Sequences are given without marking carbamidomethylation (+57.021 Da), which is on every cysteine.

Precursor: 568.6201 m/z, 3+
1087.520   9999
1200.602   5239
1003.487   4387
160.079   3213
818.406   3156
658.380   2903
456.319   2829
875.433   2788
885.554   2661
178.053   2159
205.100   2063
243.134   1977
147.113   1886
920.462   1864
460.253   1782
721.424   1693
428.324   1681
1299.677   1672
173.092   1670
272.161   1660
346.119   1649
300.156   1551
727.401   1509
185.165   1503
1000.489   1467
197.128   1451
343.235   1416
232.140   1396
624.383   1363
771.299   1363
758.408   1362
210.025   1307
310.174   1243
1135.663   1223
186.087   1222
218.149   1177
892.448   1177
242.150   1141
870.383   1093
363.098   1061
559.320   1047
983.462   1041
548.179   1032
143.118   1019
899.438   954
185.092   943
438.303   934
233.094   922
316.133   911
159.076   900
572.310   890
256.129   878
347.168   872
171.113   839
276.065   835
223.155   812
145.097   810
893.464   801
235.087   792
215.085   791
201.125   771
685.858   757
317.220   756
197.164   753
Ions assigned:
ion	m/z
y1	147.11
y2-NH3	201.13
a2	205.10
b2-H2O	215.09
y2	218.15
b2	233.09
internal TAV	272.16
b3-H2O	316.13
y3	317.22
y6	624.38
y13++	685.86
y8	899.44
y9-NH3	983.46
y9	1000.49
y10	1087.52
y11	1200.60
y12	1299.68
Assignment: MTTAVISTCDHGIVAK
Estimated confidence: very high, 99%
Alternative assignments: nothing close
Elemental formula: C71H122N20O24S2 | Monoisotopic mass: 1702.8382 Da | Share of listed intensity explained: 32% | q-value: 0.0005 | From protein: H/ACA ribonucleoprotein complex subunit DKC1 (Dkc1, Q9ESX5) | Species: Mus musculus | Measured neutral mass: 1702.838 Da | Cleavage: one end was not made by the enzyme | Stretches of unproven order: M1-T2, C9-D10, H11-I13

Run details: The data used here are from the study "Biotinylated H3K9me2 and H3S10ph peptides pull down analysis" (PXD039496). The specimen is from Mus musculus. Proteins were subjected to digestion with trypsin. Instrument of acquisition: Orbitrap Fusion Lumos. Fragment m/z values are singly charged equivalents where a charge could be assigned, and as recorded otherwise.